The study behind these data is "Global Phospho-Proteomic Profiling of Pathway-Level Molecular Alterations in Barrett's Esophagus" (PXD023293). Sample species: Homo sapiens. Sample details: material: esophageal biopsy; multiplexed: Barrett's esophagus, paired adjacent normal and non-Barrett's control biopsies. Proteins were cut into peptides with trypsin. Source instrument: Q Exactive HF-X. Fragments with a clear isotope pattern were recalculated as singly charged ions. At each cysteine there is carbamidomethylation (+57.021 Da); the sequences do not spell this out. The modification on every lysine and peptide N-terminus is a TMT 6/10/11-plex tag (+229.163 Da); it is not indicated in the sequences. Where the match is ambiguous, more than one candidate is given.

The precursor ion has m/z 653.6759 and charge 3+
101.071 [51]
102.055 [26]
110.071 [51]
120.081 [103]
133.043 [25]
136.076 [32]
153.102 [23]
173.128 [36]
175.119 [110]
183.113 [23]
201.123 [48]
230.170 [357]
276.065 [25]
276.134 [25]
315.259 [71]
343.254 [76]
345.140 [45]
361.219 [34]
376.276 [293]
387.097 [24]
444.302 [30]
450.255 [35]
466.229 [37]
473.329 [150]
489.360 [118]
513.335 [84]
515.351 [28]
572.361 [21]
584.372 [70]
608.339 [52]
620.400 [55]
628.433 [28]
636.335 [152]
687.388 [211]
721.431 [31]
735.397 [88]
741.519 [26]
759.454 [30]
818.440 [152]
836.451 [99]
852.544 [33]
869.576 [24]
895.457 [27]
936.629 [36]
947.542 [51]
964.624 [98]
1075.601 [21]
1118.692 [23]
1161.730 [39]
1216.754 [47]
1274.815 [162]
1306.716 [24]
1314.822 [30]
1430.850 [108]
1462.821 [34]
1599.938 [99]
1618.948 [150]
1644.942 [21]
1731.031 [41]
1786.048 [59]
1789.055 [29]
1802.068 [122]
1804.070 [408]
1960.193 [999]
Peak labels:
376.28,y1+
489.36,y2+
620.40,y3+
895.46,y5+
450.26,b2+
636.34,b3+
735.40,b4+
836.45,b5+
818.44,b5-H2O+
608.34,a3+
102.06,imm E
133.04,imm C(cam)
136.08,imm Y
230.17,whole tag
Candidate: YGWVTVECDMLK - 99%
Modified residues: only the fixed ones | Chemical formula: C83[13C]8H141N17[15N]2O24S2 | Error: +0.6 ppm | Explained intensity: 27% | Bonds covered: 8 of 11 | Protein match: Zinc finger C3HC-type protein 1 (ZC3HC1, Q86WB0) | Location: 105-116 | Species: Homo sapiens | Observed mass: 1958.006 Da | Residues whose order the peaks leave open: Y1-G2, V6-E7, C8-D9